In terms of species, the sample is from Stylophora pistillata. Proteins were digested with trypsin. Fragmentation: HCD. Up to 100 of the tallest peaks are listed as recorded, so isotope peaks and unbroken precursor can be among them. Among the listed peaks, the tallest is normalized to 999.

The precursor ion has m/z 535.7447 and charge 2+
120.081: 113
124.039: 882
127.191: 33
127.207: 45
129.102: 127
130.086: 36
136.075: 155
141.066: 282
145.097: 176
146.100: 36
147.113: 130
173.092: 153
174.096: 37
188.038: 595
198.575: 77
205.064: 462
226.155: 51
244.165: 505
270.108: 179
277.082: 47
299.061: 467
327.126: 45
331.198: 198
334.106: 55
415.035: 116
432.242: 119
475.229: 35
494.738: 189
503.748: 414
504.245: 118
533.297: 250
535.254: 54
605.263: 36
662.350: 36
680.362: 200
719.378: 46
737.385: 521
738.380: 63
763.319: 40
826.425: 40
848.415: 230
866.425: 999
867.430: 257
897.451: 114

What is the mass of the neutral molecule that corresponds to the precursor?
Result 1069.475 Da; calc: (m/z − 1.00728) × 2.

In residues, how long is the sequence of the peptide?
It contains 10 residues.

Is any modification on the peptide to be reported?
Yes, specifically oxidation on M2.

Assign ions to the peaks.
y1 +K 147.113; y2 +P 244.165; y3 +S 331.198; y4 +T 432.242; y5 +T 533.297; y6 +F 680.362; y7 +G 737.385; y8 +E 866.425; b2 +GM(+15.99) 205.064; b3 +E 334.106; y1-18 129.102; y1-17 130.086; y2-18 226.155; y6-18 662.350; y7-18 719.378; y8-18 848.415; b2-64 141.066; b3-64 270.108; parent-64^2 503.748; immonium F 120.081; parent-64^2 isotope 504.245; y8 isotope 867.430

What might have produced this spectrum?
* GM(+15.99)EGFTTSPK 0.99